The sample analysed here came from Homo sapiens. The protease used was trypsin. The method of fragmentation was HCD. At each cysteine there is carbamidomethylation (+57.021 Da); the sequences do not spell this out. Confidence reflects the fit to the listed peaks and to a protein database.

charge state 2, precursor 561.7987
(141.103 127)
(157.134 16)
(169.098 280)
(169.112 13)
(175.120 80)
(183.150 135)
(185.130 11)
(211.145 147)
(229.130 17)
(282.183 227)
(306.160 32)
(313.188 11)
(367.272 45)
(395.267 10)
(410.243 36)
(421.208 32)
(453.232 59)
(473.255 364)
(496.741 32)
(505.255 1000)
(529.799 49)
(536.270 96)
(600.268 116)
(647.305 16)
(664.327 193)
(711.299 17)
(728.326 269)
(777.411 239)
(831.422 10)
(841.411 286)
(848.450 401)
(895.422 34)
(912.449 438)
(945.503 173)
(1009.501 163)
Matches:
1. LPALQM(ox)FMR - 0.99
Formula: C50H83N13O12S2
Calculated monoisotopic mass: 1121.5726 Da
Error: +9.2 ppm
Bond coverage: 8 of 8
Organism: Homo sapiens
Matched peaks: int PA-CO 141.103, int AL-CO 157.134, int PA 169.098, y1 175.120, a2 183.150, int AL 185.130, b2 211.145, b3 282.183, y2 306.160, int ALQ 313.188, a4 367.272, b4 395.267, int PALQ 410.243, y6 2+ 421.208, y3 453.232, y8-CH4SO 2+ 473.255, y8-NH3 2+ 496.741, y8 2+ 505.255, precursor-CH4SO 2+ 529.799, y4-CH4SO 536.270, y4 600.268, y5-CH4SO 664.327, y5-NH3 711.299, y5 728.326, y6-CH4SO 777.411, y6 841.411, y7-CH4SO 848.450, y7-NH3 895.422, y7 912.449, y8-CH4SO 945.503, y8 1009.501